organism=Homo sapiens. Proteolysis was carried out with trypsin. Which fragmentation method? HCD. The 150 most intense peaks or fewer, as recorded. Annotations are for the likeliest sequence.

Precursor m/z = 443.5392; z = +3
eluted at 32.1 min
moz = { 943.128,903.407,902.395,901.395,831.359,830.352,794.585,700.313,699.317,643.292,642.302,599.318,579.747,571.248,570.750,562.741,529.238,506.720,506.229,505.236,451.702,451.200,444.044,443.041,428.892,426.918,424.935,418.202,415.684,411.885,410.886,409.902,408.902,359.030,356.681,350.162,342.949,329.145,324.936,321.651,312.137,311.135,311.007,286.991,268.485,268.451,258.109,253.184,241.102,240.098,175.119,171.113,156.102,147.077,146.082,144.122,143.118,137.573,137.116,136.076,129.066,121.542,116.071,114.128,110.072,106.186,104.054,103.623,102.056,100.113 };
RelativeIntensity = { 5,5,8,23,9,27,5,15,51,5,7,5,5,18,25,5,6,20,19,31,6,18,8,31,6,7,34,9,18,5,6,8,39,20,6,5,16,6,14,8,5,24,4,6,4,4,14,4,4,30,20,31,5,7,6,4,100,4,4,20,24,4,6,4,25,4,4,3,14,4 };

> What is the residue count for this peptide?
The peptide is 12 residues long.

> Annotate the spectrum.
  175.119 y1
  418.202 y3
  505.236 y4
  642.302 y5
  321.651 y5++
  699.317 y6
  350.162 y6++
  830.352 y7
  415.684 y7++
  901.395 y8
  451.200 y8++
  579.747 y10++
  171.113 b2
  506.229 y9-H2O++
  506.720 y9-NH3++
  570.750 y10-H2O++
  143.118 a2
  240.098 EQ-H2O internal
  258.109 EQ internal
  311.135 EQA-H2O internal
  329.145 EQA internal
  102.056 imm E
  104.054 imm M
  110.072 imm H
  144.122 a2 isotope
  241.102 EQ-H2O internal isotope
  312.137 EQA-H2O internal isotope
  451.702 y8++ isotope
  571.248 y10-H2O++ isotope
  831.359 y7 isotope
  902.395 y8 isotope

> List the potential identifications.
1. AVEQAMGHSQDR: very high, 99%